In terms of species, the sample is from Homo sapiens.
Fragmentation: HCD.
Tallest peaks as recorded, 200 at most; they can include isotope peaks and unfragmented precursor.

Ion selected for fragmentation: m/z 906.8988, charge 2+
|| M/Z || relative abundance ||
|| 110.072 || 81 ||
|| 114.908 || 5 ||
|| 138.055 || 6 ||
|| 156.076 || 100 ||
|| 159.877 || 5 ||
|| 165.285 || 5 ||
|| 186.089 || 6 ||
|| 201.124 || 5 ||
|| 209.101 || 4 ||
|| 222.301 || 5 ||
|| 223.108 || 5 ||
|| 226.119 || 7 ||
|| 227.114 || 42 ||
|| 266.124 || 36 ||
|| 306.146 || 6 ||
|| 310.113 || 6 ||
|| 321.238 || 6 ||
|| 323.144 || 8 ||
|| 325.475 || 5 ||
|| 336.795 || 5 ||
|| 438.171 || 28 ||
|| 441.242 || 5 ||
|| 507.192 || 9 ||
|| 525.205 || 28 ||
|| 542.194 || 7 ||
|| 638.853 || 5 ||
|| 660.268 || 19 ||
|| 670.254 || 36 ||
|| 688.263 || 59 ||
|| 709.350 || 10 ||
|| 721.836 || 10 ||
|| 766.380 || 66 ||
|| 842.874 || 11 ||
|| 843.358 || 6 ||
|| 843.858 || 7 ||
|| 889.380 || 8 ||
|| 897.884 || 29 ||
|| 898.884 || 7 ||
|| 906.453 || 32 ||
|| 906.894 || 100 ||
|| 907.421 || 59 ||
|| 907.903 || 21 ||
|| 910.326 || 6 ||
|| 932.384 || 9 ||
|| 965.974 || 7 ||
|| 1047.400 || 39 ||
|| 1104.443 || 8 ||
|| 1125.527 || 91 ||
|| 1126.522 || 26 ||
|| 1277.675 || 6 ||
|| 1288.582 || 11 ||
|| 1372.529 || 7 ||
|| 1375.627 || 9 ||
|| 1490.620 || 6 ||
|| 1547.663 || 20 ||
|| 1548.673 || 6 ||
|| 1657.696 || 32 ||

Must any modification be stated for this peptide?
No modification to report.

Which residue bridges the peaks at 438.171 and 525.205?
Observed 87.034, residue mass 87.032, matched to serine (S).

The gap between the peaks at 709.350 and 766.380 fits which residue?
The spacing comes out at 57.030. That corresponds to glycine (G), residue mass 57.021.

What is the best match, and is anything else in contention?
GAHGDSYPFDGPGNTLAH (99%)

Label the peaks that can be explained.
156.076 = y(1); 227.114 = y(2); 441.242 = y(4); 709.350 = y(7); 766.380 = y(8); 1125.527 = y(11); 1288.582 = y(12); 1375.627 = y(13); 1490.620 = y(14); 1547.663 = y(15); 842.874 = y(16)²⁺; 266.124 = b(3); 323.144 = b(4); 438.171 = b(5); 525.205 = b(6); 688.263 = b(7); 932.384 = b(9); 1047.400 = b(10); 1104.443 = b(11); 1372.529 = b(14); 1657.696 = b(17); 209.101 = y(2)-H2O; 507.192 = b(6)-H2O; 670.254 = b(7)-H2O; 660.268 = a(7); 897.884 = parent-H2O²⁺; 906.894 = parent²⁺; 310.113 = int HGD; 110.072 = imm(H); 1126.522 = y(11)+i; 1548.673 = y(15)+i

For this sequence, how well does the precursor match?
The calculated m/z equals 906.9004; accordingly, the error equals -1.8 ppm.

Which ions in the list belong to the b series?
b3, b4, b5, b6, b7, b9, b10, b11, b14 and b17.